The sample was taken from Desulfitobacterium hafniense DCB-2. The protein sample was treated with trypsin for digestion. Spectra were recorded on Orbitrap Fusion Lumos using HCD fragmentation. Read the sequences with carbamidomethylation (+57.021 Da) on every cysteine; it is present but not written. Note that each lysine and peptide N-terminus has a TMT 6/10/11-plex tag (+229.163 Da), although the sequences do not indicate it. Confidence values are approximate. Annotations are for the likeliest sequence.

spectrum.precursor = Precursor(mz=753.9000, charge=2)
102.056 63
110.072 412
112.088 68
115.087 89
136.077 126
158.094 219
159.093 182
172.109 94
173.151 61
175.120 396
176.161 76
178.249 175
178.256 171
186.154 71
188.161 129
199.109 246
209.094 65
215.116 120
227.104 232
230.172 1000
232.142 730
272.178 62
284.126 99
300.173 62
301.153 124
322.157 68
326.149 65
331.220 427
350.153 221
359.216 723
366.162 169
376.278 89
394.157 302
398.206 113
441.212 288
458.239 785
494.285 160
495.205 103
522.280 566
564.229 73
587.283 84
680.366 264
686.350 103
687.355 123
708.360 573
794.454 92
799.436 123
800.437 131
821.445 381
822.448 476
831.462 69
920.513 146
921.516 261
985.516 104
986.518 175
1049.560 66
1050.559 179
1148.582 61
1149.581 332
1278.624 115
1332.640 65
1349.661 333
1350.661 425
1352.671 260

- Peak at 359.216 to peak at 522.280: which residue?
  The gap comes to 163.064. The residue that fits is tyrosine (Y), residue mass 163.063.

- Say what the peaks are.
  175.120 (y1), 232.142 (y2), 458.239 (y4), 587.283 (y5), 686.350 (y6), 799.436 (y7), 985.516 (y8), 1148.582 (y9), 359.216 (b1), 522.280 (b2), 708.360 (b3), 821.445 (b4), 920.513 (b5), 1049.560 (b6), 158.094 (y1-NH3), 215.116 (y2-NH3), 441.212 (y4-NH3), 331.220 (a1), 494.285 (a2), 680.366 (a3), 199.109 (int(EP-CO)), 209.094 (int(EP-H2O)), 227.104 (int(EP)), 272.178 (int(WI-CO)), 284.126 (int(PEG)), 300.173 (int(WI)), 322.157 (int(YW-CO)), 350.153 (int(YW)), 102.056 (immonium E), 112.088 (immonium R-NH3), 136.077 (immonium Y), 159.093 (immonium W), 230.172 (intact tag)

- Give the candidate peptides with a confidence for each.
  1) EYWIVEPEGR 99%

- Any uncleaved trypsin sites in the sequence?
  Missed sites: 0.

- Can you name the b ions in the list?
  b1, b2, b3, b4, b5 and b6.

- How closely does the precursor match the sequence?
  theoretical_mz=753.8931; error=+9.1 ppm.

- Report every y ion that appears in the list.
  y1, y2, y4, y5, y6, y7, y8 and y9.